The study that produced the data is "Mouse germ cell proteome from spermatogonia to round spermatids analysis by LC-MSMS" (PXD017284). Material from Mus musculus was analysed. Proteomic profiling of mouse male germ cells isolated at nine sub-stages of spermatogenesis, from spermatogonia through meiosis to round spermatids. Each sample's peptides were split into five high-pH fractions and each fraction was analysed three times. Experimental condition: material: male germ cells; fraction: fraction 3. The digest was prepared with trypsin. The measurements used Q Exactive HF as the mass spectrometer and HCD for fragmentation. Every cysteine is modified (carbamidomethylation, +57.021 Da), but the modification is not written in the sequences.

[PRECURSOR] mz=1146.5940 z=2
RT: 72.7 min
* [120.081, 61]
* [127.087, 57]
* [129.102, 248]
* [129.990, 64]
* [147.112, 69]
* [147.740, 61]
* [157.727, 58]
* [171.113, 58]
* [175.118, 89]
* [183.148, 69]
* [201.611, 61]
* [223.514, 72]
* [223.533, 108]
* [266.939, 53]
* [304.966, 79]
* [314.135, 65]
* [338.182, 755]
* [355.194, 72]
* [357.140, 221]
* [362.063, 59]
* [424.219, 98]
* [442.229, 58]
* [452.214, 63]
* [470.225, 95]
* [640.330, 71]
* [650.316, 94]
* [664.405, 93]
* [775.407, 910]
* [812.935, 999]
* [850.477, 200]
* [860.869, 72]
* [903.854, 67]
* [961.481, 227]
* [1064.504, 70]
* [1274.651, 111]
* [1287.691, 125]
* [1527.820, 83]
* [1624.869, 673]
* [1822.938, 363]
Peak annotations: 175.118 [y1]; 338.182 [y2]; 775.407 [y6]; 961.481 [y8]; 1274.651 [y11]; 1527.820 [y14]; 1624.869 [y15]; 812.935 [y15^2+]; 1822.938 [y17]; 357.140 [b4]; 470.225 [b5]; 452.214 [b5-H2O]; 650.316 [b7-H2O]; 442.229 [a5]; 171.113 [internal-LG]
Top hit: DSGPLPTPPGVSLLGEPPKDYR
Confidence in the match: probable, 90%
PTMs: none; Formula: C103H162N26O33; Calculated monoisotopic mass: 2291.1798 Da